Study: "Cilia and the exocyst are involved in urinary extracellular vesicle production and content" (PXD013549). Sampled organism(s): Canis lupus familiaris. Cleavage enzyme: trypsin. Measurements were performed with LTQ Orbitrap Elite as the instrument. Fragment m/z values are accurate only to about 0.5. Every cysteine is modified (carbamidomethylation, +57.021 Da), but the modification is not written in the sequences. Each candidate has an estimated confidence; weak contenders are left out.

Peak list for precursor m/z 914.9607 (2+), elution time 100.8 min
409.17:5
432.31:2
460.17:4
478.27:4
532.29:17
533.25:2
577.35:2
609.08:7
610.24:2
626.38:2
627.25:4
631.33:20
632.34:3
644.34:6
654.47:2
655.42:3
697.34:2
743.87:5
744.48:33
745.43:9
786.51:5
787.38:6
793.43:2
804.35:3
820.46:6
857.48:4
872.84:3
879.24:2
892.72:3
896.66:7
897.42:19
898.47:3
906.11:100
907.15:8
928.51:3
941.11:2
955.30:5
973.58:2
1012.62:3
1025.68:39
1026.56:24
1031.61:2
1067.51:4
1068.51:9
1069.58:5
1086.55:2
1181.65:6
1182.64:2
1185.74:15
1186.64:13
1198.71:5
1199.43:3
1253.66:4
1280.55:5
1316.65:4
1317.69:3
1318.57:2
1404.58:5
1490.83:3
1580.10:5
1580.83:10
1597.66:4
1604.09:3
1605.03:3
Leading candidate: QPLSSMCPAIIVGQDGR (0.99)
Modified residues: only the fixed ones | Molecular formula: C76H129N23O25S2 | Calculated monoisotopic mass: 1827.8971 Da | Mass error: +5.3 ppm | Bonds covered: 9 of 16 | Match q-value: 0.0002 | Protein match: Glutathione hydrolase (GGT1, A0A8P0P4U8) | Position in protein: 583-599 | Observed mass: 1827.907 Da | Stretches of unproven order: Q1-L3, G13-R17
What each peak is:
532.29	y5
533.25	y5 13C
626.38	b6-H2O
631.33	y6
632.34	y6 13C
644.34	b6
744.48	y7
745.43	y7 13C
786.51	b7-H2O
787.38	b7-NH3
804.35	b7
857.48	y8
906.11	precursor-H2O++
928.51	y9
1025.68	y10
1026.56	y10 13C
1067.51	b10-H2O
1068.51	b10-NH3
1069.58	b10-NH3 13C
1181.65	b11-NH3
1182.64	b11-NH3 13C
1185.74	y11
1186.64	y11 13C
1198.71	b11
1316.65	y12
1317.69	y12 13C
1490.83	y14
1580.83	b15-NH3